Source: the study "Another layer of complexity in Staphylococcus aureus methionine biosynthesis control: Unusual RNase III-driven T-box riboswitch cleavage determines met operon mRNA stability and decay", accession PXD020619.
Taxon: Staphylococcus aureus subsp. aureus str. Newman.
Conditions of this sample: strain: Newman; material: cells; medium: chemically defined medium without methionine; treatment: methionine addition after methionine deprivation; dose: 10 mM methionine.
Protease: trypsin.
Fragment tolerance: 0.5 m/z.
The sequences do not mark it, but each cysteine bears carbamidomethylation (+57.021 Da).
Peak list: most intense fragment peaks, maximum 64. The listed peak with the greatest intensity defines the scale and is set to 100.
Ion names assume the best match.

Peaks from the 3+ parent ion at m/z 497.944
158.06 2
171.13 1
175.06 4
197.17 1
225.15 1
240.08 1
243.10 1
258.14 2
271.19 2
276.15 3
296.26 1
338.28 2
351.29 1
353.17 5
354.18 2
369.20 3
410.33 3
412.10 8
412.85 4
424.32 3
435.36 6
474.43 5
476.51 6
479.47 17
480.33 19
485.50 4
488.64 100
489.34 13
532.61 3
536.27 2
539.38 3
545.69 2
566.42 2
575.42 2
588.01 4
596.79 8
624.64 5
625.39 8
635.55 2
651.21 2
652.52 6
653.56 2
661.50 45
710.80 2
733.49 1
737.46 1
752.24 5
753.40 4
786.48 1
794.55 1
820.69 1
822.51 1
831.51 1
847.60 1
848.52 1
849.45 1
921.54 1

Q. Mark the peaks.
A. y1 +R 175.06, y2 +Y 338.28, y7^2+ 412.10, y9^2+ +IK 532.61, y10^2+ +E 596.79, y11^2+ +E 661.50, y12^3+ +V 474.43, y10-18^2+ 588.01

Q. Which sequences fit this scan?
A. AVEEIKAGKVEYR
Estimated probability: 99%

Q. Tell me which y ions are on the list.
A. y1, y2, y7, y9, y10, y11 and y12.

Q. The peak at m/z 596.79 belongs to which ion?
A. The signal at m/z 596.79 is annotated y10^2+: the last 10 residues (EIKAGKVEYR), charge 2+.

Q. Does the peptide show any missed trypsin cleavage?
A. It contains 2, located after K6 and K9.